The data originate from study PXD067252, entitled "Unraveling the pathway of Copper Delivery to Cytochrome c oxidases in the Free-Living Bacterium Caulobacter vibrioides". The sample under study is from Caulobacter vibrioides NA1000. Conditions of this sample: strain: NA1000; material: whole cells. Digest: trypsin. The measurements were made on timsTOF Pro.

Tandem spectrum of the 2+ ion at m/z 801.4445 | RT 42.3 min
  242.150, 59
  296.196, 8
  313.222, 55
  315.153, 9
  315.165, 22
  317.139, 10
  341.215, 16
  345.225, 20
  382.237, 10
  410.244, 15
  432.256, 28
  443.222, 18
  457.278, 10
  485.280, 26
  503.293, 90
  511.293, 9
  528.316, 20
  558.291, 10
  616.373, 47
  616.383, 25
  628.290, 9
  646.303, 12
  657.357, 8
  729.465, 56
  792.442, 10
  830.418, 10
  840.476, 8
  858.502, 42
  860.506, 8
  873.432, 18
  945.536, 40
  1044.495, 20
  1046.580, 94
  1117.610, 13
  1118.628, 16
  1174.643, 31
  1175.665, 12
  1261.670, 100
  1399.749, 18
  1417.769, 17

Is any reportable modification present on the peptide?
No, nothing to report.

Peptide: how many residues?
Peptide length = 17 residues.

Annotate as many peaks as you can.
345.225  y3 +IGR
432.256  y4 +S
503.293  y5 +A
616.373  y6 +L
729.465  y7 +L
858.502  y8 +E
945.536  y9 +S
1046.580  y10 +T
1117.610  y11 +A
1174.643  y12 +G
1261.670  y13 +S
1417.769  y15 +GV
242.150  b3 +IAG
341.215  b4 +V
485.280  b6 +SG
657.357  b8 +AT
873.432  b10 +SE
1399.749  y15-H2O
410.244  b5-H2O
313.222  a4
457.278  a6
792.442  prec-H2O++
315.165  internal-AGVS

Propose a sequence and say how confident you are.
- IAGVSGATSELLASIGR (0.99)

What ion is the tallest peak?
m/z 1261.670 is y13: the last 13 residues (SGATSELLASIGR), charge 1+.